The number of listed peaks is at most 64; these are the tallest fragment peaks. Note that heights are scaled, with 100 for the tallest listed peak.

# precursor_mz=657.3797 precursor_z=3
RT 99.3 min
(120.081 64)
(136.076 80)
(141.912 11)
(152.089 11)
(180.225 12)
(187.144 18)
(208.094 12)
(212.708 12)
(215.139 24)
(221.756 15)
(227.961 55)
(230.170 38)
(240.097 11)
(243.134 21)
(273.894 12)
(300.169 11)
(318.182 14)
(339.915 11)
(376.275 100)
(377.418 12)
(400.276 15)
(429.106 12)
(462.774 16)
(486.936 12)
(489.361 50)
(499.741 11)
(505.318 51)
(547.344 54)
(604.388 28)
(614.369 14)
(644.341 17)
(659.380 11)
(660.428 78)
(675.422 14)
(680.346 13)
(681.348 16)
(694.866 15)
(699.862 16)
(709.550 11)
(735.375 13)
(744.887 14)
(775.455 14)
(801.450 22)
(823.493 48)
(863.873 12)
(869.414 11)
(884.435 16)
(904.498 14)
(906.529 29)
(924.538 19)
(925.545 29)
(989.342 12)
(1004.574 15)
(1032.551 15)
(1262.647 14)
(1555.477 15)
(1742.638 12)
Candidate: (+229.16)-LGFLYTLEEADIK(+229.16) 0.99
Mods: a TMT 6/10/11-plex tag on the N-terminus and a TMT 6/10/11-plex tag on K13
Mass error: -0.3 ppm
Intensity explained: 53%
Cleavages seen: 9 of 12
Residues whose order the peaks leave open: L1-G2, L7-E9
Ion assignments: imm F at 120.081 | imm Y at 136.076 | TL-CO internal at 187.144 | TL internal at 215.139 | whole tag at 230.170 | LE internal at 243.134 | GFL internal at 318.182 | y1 at 376.275 | b2 at 400.276 | y2 at 489.361 | b3 at 547.344 | y3 at 604.388 | b4 at 660.428 | y4 at 675.422 | b5 at 823.493 | b6-H2O at 906.529 | b6 at 924.538

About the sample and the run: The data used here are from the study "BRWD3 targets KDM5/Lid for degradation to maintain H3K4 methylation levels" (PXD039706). The sample material stems from Drosophila melanogaster. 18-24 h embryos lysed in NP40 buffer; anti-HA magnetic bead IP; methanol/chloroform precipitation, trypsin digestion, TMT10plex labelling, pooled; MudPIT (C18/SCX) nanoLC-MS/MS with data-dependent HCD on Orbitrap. Sample conditions: material: embryos; time: 18-24 h after egg laying; extract: anti-HA immunoprecipitation; mixed conditions: BRWD3-HA IP and Oregon-R control IP, 3 replicates each. Protein cleavage by trypsin. Instrument = Orbitrap Fusion; fragmentation = HCD.